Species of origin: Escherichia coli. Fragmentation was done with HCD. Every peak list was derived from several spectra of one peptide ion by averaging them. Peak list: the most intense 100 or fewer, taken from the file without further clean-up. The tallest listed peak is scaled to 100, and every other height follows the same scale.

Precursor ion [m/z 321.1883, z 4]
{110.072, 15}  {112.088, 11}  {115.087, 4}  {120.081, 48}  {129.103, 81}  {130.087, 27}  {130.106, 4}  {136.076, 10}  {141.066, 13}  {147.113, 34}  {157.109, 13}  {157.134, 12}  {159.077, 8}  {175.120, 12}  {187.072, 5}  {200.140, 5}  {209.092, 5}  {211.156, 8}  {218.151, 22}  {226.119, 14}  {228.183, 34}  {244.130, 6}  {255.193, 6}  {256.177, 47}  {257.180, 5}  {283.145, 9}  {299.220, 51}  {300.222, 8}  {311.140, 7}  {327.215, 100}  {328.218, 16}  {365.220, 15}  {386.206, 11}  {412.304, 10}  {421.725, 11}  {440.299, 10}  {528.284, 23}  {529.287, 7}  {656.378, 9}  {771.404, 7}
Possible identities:
* RVALADKYFAK (firm)
Monoisotopic mass: 1280.7241 Da | Stretches of unproven order: R1-V2
Ions assigned:
147.11 y1
218.15 y2
365.22 y3
528.28 y4
656.38 y5
771.40 y6
386.21 y6(2+)
421.73 y7(2+)
256.18 b2
327.22 b3
440.30 b4
129.10 y1-H2O
130.09 y1-NH3
200.14 y2-H2O
120.08 b2-NH3(2+)
228.18 a2
299.22 a3
412.30 a4
159.08 AD-CO internal
187.07 AD internal
244.13 DK internal
283.15 YF-CO internal
311.14 YF internal
112.09 imm(R-NH3)
136.08 imm(Y)
130.11 y1-H2O 13C
257.18 b2 13C
300.22 a3 13C
328.22 b3 13C
529.29 y4 13C